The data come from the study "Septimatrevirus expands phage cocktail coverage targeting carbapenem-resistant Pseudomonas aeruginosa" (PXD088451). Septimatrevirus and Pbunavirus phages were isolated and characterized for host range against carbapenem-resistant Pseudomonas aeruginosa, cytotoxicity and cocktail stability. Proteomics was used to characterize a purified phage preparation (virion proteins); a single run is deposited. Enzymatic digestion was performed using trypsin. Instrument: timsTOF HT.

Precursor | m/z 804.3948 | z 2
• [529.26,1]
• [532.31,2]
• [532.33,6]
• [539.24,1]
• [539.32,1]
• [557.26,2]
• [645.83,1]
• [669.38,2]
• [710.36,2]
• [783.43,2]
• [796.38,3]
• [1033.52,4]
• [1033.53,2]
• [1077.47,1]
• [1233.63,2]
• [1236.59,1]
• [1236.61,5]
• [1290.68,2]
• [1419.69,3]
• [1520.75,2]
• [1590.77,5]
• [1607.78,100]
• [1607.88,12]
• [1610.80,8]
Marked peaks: 532.33 -> y_4+, 669.38 -> y_5+ +H, 783.43 -> y_6+ +N, 1033.52 -> y_8+ +SY, 1233.63 -> y_10+ +SI, 1290.68 -> y_11+ +G, 645.83 -> y_11++, 1419.69 -> y_12+ +E, 710.36 -> y_12++, 1520.75 -> y_13+ +T, 557.26 -> b_6-H2O+, 1607.78 -> p+
Rank 1: STEGSISYNHPFIR
Chance of being right: 99%
Runners-up: none close
Modified residues: none
Molecular formula: C71H106N20O23
Theoretical neutral mass: 1606.7740 Da
Error: +0.7 ppm
Intensity explained: 74%
Backbone bonds with an ion: 8 of 13
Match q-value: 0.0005
Residues the ladder does not order: S5-I6, S7-Y8, P11-R14